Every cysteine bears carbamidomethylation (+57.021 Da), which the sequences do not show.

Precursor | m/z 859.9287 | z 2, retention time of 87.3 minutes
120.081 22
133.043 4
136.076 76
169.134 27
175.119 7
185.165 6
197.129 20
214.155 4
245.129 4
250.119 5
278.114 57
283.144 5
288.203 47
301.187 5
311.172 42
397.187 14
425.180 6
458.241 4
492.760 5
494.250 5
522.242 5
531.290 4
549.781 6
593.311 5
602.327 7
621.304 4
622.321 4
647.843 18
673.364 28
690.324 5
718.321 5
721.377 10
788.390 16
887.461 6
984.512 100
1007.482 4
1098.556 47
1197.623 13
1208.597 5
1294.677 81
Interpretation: GGYFPVNPVDAAQDIR
Estimated probability: 99%
Mods: none
Chemical formula: C77H115N21O24
Monoisotopic mass: 1717.8424 Da
Precursor error: +0.3 ppm
Matched intensity: 94%
Bond coverage: 12 of 15
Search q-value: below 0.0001
Taxon: Paracoccus denitrificans
Residues the ladder does not order: G1-Y3, Q13-D14
Ion assignments:
imm. F	120.081
imm. Y	136.076
internal-PV-CO	169.134
y1	175.119
internal-PV	197.129
internal-FP	245.129
a3	250.119
b3	278.114
y2	288.203
internal-PVN	311.172
a4	397.187
b4	425.180
internal-FPVN	458.241
y9++	492.760
y4	531.290
y10++	549.781
a6	593.311
y5	602.327
b6	621.304
internal-PVNPVD	622.321
y12++	647.843
y6	673.364
b7-NH3	718.321
y13++	721.377
y7	788.390
y8	887.461
y9	984.512
y10	1098.556
y11	1197.623
y12	1294.677

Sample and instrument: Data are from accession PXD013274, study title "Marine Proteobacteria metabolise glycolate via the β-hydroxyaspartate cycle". Species sampled: Paracoccus denitrificans PD1222. Recorded for this sample: strain: PD1222; material: cells; time: mid-exponential phase; extract: SDS lysate, tryptic peptides (SP3). The digestion used trypsin. Tandem mass spectra were obtained on Q Exactive.